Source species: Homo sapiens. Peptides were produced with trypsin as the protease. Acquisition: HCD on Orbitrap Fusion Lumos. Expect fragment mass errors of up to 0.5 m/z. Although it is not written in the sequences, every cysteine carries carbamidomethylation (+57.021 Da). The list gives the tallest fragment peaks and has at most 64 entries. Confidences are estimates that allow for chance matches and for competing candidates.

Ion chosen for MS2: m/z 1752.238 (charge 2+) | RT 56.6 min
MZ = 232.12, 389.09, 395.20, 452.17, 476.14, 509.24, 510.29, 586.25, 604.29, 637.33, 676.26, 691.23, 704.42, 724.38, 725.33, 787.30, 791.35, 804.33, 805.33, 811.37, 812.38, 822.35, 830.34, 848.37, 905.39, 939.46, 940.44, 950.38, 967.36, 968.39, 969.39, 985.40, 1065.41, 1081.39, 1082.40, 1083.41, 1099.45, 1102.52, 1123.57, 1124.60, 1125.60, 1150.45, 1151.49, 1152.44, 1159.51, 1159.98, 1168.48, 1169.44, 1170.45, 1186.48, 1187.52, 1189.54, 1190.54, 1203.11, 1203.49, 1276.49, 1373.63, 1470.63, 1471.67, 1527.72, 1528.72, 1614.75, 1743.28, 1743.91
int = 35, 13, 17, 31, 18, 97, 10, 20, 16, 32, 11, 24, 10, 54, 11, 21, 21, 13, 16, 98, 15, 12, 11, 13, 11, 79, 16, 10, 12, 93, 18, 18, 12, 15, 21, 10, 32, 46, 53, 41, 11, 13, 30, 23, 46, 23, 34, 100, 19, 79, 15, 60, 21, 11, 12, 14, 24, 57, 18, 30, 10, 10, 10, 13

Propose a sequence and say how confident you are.
QGGYSQSNYNSPGSGQNYSGPPSSYQSSQGGYGR [confident]

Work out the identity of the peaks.
232.12 y2, 395.20 y3, 452.17 y4, 509.24 y5, 637.33 y6, 724.38 y7, 811.37 y8, 939.46 y9, 1102.52 y10, 1189.54 y11, 1276.49 y12, 1373.63 y13, 1470.63 y14, 1527.72 y15, 1614.75 y16, 1159.51 y23^2, 1203.49 y24^2, 822.35 b8, 985.40 b9, 1099.45 b10, 1186.48 b11, 389.09 b4-17, 476.14 b5-17, 604.29 b6-17, 691.23 b7-17, 804.33 b8-18, 805.33 b8-17, 967.36 b9-18, 968.39 b9-17, 1081.39 b10-18, 1082.40 b10-17, 1168.48 b11-18, 1169.44 b11-17, 1743.28 precursor-18^2, 510.29 y5 iso1, 725.33 y7 iso1, 812.38 y8 iso1, 940.44 y9 iso1, 969.39 b9-17 iso1, 1083.41 b10-17 iso1, 1170.45 b11-17 iso1, 1187.52 b11 iso1, 1190.54 y11 iso1, 1471.67 y14 iso1, 1528.72 y15 iso1

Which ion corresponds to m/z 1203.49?
The identity of the m/z 1203.49 peak is y24^2: the last 24 residues (SPGSGQNYSGPPSSYQSSQGGYGR), charge 2+.